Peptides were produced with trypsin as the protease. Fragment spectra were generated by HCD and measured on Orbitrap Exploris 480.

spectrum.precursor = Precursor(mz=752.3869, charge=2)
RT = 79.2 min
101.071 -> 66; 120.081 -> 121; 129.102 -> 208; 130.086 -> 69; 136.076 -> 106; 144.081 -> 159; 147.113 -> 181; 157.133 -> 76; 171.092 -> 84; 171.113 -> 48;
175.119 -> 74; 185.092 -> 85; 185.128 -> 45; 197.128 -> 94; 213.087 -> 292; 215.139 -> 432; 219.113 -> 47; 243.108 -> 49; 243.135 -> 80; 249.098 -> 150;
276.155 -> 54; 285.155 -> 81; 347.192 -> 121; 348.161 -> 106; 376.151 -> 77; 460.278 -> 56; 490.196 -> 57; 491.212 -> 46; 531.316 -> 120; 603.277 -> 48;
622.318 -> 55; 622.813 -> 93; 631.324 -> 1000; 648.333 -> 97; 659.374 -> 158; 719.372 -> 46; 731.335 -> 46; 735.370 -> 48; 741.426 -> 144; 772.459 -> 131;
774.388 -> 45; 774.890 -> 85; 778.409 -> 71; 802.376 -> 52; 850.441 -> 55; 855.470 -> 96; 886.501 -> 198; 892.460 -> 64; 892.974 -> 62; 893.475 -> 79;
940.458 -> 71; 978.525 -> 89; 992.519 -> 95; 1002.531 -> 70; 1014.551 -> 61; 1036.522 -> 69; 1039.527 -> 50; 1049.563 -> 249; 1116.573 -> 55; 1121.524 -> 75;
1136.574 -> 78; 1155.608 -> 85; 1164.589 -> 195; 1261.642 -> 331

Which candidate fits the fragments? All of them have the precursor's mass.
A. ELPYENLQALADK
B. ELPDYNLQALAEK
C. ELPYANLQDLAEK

B, sequence ELPDYNLQALAEK. Looking at matched b and y ions, we get 5 for A, 13 for B and 8 for C.

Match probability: 99%
Fragment ions: 101.071 = immonium Q, 129.102 = y1-H2O, 130.086 = y1-NH3, 136.076 = immonium Y, 147.113 = y1, 157.133 = internal AL-CO, 185.092 = internal PD-CO, 185.128 = internal AL, 213.087 = internal PD, 215.139 = a2, 243.135 = b2, 276.155 = y2, 347.192 = y3, 376.151 = internal PDY, 460.278 = y4, 490.196 = internal PDYN, 531.316 = y5, 603.277 = internal PDYNL, 622.318 = y11-H2O++, 622.813 = y11-NH3++, 631.324 = y11++, 659.374 = y6, 731.335 = internal PDYNLQ, 772.459 = y7, 886.501 = y8, 1049.563 = y9, 1164.589 = y10, 1261.642 = y11
Looks chimeric with: GVQVESWAPFAEGK, charge 2, m/z 752.88; its peaks: 285.155 = b3, 648.333 = y6, 719.372 = y7, 1121.524 = y10